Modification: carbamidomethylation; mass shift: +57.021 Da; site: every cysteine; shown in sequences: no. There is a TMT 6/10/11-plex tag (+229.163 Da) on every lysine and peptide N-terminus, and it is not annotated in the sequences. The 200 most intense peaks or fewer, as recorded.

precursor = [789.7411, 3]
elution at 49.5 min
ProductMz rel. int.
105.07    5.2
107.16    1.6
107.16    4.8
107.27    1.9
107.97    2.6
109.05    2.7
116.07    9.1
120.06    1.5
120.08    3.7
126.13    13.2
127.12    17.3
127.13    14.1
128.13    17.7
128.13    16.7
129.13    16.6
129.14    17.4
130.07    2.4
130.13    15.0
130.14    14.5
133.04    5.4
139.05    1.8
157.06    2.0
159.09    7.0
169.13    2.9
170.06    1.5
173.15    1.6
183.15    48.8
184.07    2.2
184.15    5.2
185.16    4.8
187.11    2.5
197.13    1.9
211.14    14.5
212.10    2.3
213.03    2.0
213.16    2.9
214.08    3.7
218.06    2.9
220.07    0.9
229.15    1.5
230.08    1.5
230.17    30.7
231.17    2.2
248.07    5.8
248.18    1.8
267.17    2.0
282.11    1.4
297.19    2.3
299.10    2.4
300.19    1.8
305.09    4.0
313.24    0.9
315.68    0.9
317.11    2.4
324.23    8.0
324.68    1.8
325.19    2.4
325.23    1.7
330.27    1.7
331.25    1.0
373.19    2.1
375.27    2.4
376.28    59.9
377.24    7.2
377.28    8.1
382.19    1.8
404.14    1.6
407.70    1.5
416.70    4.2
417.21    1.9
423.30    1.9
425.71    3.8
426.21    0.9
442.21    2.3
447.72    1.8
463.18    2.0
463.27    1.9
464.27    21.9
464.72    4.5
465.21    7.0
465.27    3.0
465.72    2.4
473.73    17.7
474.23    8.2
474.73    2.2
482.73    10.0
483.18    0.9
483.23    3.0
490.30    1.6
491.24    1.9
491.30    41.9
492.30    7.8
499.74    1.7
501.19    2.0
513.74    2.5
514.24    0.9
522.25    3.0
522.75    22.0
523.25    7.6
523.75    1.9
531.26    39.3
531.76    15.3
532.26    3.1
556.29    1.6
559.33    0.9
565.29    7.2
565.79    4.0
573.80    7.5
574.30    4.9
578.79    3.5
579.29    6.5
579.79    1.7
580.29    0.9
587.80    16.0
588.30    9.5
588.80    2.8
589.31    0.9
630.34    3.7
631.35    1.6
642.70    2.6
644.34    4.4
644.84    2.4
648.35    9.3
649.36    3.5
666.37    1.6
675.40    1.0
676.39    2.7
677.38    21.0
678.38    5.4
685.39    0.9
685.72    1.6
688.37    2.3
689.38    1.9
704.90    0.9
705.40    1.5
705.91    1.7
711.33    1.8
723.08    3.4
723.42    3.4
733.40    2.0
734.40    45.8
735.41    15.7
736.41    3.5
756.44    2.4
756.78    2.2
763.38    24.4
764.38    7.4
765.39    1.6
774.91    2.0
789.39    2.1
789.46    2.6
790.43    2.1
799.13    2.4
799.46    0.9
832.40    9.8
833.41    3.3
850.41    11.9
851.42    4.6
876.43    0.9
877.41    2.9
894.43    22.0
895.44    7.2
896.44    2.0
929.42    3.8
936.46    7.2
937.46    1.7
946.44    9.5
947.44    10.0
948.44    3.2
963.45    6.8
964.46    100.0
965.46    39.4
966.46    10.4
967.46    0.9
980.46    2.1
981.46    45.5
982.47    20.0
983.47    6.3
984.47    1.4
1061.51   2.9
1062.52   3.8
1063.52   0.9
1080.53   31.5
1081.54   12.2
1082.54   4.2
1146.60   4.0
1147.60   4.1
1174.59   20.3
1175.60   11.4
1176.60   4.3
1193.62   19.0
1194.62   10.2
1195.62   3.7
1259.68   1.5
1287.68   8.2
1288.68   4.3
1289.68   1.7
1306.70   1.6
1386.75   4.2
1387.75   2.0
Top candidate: FSPSN[Deamidated]SNPIIVSCGWDK
Certainty: firm, 99%
Not ruled out: none
Chemical formula: C100[13C]8H165N23[15N]2O32S; Calculated monoisotopic mass: 2366.1982 Da; Explained intensity: 74%; Cleavages seen: 15 of 16; Protein: Small ribosomal subunit protein RACK1 (A0A0N9EIN2)
Fragment annotation:
964.46: b7
376.28: y1
183.15: internal PI-CO
734.40: y4
981.46: y6
491.30: y2
965.46: b7 13C
1080.53: y7
230.17: intact tag
763.38: b5
894.43: y5
464.27: b2
677.38: y3
1174.59: b9
982.47: y6 13C
1193.62: y8
128.13: reporter ion
129.14: reporter ion
127.12: reporter ion
128.13: reporter ion
129.13: reporter ion
735.41: y4 13C
130.13: reporter ion
130.14: reporter ion
211.14: internal PI
127.13: reporter ion
126.13: reporter ion
1081.54: y7 13C
850.41: b6
1175.60: b9 13C
966.46: b7 13C2
1194.62: y8 13C
947.44: b7-NH3
832.40: b6-H2O
946.44: b7-H2O
648.35: b4
1287.68: b10
377.28: y1 13C
324.23: internal PII
492.30: y2 13C
764.38: b5 13C
895.44: y5 13C
936.46: a7
377.24: b1
159.09: imm W
963.45: y6-H2O
983.47: y6 13C2
248.07: internal SC
133.04: imm C(cam)
678.38: y3 13C
184.15: internal PI-CO 13C
185.16: internal IV-CO
851.42: b6 13C
1176.60: b9 13C2
1288.68: b10 13C
1082.54: y7 13C2
1386.75: b11
1147.60: a9 13C
1146.60: a9
305.09: internal SCG
1062.52: y7-H2O
630.34: b4-H2O
120.08: imm F
1195.62: y8 13C2
736.41: y4 13C2
649.36: b4 13C
833.41: b6-H2O 13C
948.44: b7-NH3 13C
465.27: b2 13C
218.06: internal CG
213.16: internal IV
877.41: y5-NH3
1061.51: b8
187.11: internal VS
317.11: internal N[Deamidated]SN
299.10: internal N[Deamidated]SN-H2O
325.19: internal NPI
212.10: internal NP
231.17: intact tag 13C
501.19: internal PSN[Deamidated]SN
1387.75: b11 13C
896.44: y5 13C2
423.30: internal PIIV
491.24: y6 2+
447.72: y5 2+
300.19: internal IVS
1289.68: b10 13C2
937.46: a7 13C
325.23: internal PII 13C
1306.70: y9
765.39: b5 13C2
404.14: internal CGW
631.35: b4-H2O 13C
1259.68: a10
984.47: y6 13C3
1063.52: y7-H2O 13C
220.07: internal SC-CO
876.43: y5-H2O
967.46: b7 13C3

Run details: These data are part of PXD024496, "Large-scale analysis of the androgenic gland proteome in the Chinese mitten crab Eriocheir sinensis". Sample organism: Eriocheir sinensis. Sample conditions: material: androgenic gland. Enzyme used for proteolysis: trypsin. Acquired on Q Exactive HF with HCD.